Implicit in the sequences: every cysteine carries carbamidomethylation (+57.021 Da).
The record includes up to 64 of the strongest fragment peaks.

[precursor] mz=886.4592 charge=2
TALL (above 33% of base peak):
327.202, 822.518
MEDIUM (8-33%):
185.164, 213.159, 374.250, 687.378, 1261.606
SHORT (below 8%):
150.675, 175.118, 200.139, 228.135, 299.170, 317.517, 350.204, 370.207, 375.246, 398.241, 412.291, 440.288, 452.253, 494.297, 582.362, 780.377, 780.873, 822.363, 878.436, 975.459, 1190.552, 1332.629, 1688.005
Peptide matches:
1) VINIAASQCQPTDARK	99%
Mods: only the fixed ones
Monoisotopic mass: 1770.9047 Da
Share of listed intensity explained: 54%
Backbone bonds with an ion: 8 of 15
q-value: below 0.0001
Protein match: Aminopeptidase (TRIADDRAFT_20166, B3RHX4)
Peak labels: 185.164 is a2+; 200.139 is int. IN-CO; 213.159 is b2+; 228.135 is int. IN; 299.170 is int. NIA; 327.202 is b3+; 370.207 is int. NIAA; 374.250 is y3+; 412.291 is a4+; 440.288 is b4+; 494.297 is b5-NH3+; 582.362 is b6+; 687.378 is y6+; 780.377 is y14++; 780.873 is y14++ M+1; 975.459 is y8+; 1190.552 is y10+; 1261.606 is y11+; 1332.629 is y12+

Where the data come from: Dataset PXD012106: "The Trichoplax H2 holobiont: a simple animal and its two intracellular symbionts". The origin of the sample is Trichoplax sp. H2. Experimental condition: material: whole animals. Cleavage enzyme: trypsin. Measured on Q Exactive (HCD).